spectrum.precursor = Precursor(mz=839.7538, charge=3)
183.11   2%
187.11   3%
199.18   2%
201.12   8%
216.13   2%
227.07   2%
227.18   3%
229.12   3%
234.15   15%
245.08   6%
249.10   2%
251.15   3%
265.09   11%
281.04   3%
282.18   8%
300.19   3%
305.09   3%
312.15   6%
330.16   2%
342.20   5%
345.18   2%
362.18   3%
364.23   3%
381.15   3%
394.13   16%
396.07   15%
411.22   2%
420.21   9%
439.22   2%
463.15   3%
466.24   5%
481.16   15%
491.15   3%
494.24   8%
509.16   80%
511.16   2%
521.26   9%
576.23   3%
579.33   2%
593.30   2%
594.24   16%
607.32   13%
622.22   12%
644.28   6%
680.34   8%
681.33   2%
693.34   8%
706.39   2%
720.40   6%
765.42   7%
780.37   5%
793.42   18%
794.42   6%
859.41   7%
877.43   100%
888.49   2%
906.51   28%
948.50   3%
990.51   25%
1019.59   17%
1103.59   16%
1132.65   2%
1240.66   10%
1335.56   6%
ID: IC[Trioxidation]EDILSVLDQHLIPSATTGESK
Certainty: 90%
Modified residues: trioxidation on C2; Molecular formula: C106H177N27O41S; Calculated mass: 2516.2316 Da; Explained intensity: 69%; Bond coverage: 13 of 22; Order not fixed by the main ion series: I1-C2, L6-Q11, A17-T18, G20-E21, S22-K23
Peaks accounted for:
183.11   2% (int. LS-H2O)
187.11   3% (int. SV)
199.18   2% (int. IL-CO)
201.12   8% (int. LS)
216.13   2% (y2-H2O)
227.07   2% (int. ED-H2O)
227.18   3% (int. IL)
229.12   3% (int. DI)
234.15   15% (y2)
245.08   6% (int. ED)
249.10   2% (n/a)
251.15   3% (int. HL)
265.09   11% (b2)
281.04   3% (int. C[Trioxidation]E)
282.18   8% (int. LSV-H2O)
300.19   3% (int. LSV)
305.09   3% (n/a)
312.15   6% (n/a)
330.16   2% (n/a)
342.20   5% (int. DIL)
345.18   2% (y3-H2O)
362.18   3% (n/a)
364.23   3% (int. HLI)
381.15   3% (int. DQH)
394.13   16% (b3)
396.07   15% (int. C[Trioxidation]ED)
411.22   2% (n/a)
420.21   9% (y4)
439.22   2% (y9++)
463.15   3% (n/a)
466.24   5% (n/a)
481.16   15% (a4)
491.15   3% (b4-H2O)
494.24   8% (int. LDQH)
509.16   80% (b4)
511.16   2% (n/a)
521.26   9% (y5)
576.23   3% (n/a)
579.33   2% (n/a)
593.30   2% (n/a)
594.24   16% (n/a)
607.32   13% (n/a)
622.22   12% (n/a)
644.28   6% (n/a)
680.34   8% (n/a)
681.33   2% (n/a)
693.34   8% (y7)
706.39   2% (n/a)
720.40   6% (n/a)
765.42   7% (n/a)
780.37   5% (y8)
793.42   18% (n/a)
794.42   6% (n/a)
859.41   7% (y9-H2O)
877.43   100% (y9)
888.49   2% (n/a)
906.51   28% (n/a)
948.50   3% (y18++)
990.51   25% (y10)
1019.59   17% (n/a)
1103.59   16% (y11)
1132.65   2% (n/a)
1240.66   10% (y12)
1335.56   6% (n/a)

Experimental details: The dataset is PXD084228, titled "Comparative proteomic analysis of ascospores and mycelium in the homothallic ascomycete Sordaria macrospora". The sample was obtained from Sordaria macrospora. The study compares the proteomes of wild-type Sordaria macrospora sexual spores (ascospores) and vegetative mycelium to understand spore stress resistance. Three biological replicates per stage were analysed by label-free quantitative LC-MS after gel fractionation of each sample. Experimental condition: genotype: wild type; medium: SWG medium. Protease: trypsin. Tandem mass spectra were obtained on Q Exactive HF by means of HCD fragmentation.